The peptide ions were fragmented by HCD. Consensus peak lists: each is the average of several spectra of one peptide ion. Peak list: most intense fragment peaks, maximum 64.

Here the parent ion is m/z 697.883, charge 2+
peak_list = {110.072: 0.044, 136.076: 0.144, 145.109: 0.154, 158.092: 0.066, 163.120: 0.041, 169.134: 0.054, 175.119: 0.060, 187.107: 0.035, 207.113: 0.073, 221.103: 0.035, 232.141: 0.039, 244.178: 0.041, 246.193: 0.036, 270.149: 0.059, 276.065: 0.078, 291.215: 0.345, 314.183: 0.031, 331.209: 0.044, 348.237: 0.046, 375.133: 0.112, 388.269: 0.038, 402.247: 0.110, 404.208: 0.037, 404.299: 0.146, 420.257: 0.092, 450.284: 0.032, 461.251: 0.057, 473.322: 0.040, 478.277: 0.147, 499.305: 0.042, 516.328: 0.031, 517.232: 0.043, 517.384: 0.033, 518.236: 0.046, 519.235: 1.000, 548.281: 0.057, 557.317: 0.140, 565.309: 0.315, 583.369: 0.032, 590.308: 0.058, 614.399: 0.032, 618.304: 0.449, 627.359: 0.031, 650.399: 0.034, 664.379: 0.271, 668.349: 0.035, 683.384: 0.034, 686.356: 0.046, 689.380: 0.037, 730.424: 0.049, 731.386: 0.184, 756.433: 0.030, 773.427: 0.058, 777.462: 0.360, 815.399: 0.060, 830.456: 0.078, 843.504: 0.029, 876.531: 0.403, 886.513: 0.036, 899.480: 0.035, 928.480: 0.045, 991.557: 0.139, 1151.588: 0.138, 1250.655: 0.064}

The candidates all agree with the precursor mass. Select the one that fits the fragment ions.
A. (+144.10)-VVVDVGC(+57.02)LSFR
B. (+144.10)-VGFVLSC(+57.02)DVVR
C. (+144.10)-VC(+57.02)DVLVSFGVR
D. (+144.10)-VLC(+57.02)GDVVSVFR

The answer is (+144.10)-VC(+57.02)DVLVSFGVR, option C.

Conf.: very high
Annotation: 175.119 y(1), 331.209 y(3), 478.277 y(4), 565.309 y(5), 664.379 y(6), 777.462 y(7), 876.531 y(8), 991.557 y(9), 1151.588 y(10), 244.178 b(1), 404.208 b(2), 519.235 b(3), 618.304 b(4), 731.386 b(5), 830.456 b(6), 158.092 y(1)-NH3, 314.183 y(3)-NH3, 461.251 y(4)-NH3, 548.281 y(5)-NH3, 899.480 b(7)-H2O, 590.308 a(4), 187.107 internal VS, 276.065 internal C(+57.02)D, 375.133 internal C(+57.02)DV, 145.109 tag ion